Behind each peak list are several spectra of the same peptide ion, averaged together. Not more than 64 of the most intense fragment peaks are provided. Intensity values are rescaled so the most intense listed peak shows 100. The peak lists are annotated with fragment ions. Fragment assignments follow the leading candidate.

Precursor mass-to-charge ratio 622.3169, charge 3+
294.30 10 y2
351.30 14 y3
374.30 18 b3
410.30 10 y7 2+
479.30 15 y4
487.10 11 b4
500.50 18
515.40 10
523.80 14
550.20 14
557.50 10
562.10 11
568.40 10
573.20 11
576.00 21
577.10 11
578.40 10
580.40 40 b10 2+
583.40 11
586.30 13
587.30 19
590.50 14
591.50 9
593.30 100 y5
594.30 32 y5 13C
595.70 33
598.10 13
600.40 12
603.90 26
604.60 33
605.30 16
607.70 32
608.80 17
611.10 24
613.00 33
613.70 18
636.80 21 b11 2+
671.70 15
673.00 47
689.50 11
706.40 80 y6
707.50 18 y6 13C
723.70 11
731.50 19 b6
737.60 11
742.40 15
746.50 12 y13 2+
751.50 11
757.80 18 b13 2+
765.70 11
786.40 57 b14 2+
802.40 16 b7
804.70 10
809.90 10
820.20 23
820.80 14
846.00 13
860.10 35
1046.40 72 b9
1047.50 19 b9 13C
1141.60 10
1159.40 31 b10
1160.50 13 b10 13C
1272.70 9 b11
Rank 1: M[+15.9949]LILDEADELLNQGFK [99%]
Mods: oxidation on M1
Molecular formula: C82H133N19O28S
Monoisotopic mass: 1863.9288 Da
Share of listed intensity explained: 47%
Bond coverage: 10 of 15
Protein: ATP-dependent RNA helicase fal1 (tif412, Q10055)
Taxon: Schizosaccharomyces pombe
Order taken from the database: M1-I3, D5-E6, D8-E9, F15-K16

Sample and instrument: Sample species: Schizosaccharomyces pombe. Fragmentation | CID. The fragment scans are low resolution (about ±0.5 m/z).